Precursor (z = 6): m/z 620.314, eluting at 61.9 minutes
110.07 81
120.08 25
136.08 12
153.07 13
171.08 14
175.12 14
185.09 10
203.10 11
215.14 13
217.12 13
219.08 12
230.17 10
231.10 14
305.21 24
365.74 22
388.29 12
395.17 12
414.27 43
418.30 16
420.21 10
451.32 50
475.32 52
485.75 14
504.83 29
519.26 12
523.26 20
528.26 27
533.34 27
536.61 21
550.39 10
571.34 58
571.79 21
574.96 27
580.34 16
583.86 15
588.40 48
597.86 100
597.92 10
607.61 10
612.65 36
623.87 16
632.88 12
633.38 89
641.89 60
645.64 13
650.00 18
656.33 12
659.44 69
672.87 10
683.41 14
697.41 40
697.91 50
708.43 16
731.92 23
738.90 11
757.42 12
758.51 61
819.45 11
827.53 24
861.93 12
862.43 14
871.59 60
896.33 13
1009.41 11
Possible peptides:
1) (tmtpro)-LGLAVIHGEAQC(cam)TELDM(ox)DDGRHSPPM(ox)VK(tmtpro) 90%
PTMs: a TMTpro tag on the N-terminus, carbamidomethylation on C12, oxidation on M17, oxidation on M26 and a TMTpro tag on K28
Formula: C145[13C]14H260N40[15N]4O51S3
Calculated monoisotopic mass: 3715.8617 Da
Backbone bonds with an ion: 12 of 27
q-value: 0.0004
Protein: Phosphoribosyl pyrophosphate synthase-associated protein 1 (PRPSAP1, Q14558)
Residues: 193-220
Organism: Homo sapiens
Order not fixed by the main ion series: Q11-M26
Fragment assignments: {"imm. H": 110.07, "int(SP)": 185.09, "int(TE-CO)": 203.10, "int(TE)": 231.10, "tag ion": 305.21, "int(HGEA)": 395.17, "b1": 418.30, "y1": 451.32, "b2": 475.32, "b7++": 504.83, "b8++": 533.34, "y2": 550.39, "b3": 588.40, "b9++": 597.86, "b10++": 633.38, "b4": 659.44, "b5": 758.51, "y5-CH4SO": 827.53, "b6": 871.59}

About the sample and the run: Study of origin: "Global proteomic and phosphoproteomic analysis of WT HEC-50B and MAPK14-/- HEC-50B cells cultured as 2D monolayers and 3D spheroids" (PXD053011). The sample was taken from Homo sapiens. Conditions of this sample: strain: HEC-50B; material: cells; time: 12 days culture; extract: phosphopeptides (Fe-NTA enrichment); mixed conditions: wild type and MAPK14 knockout, 2D monolayer and 3D spheroid; fraction: 1. Digestion: trypsin. Measured on Orbitrap Exploris 480 (HCD).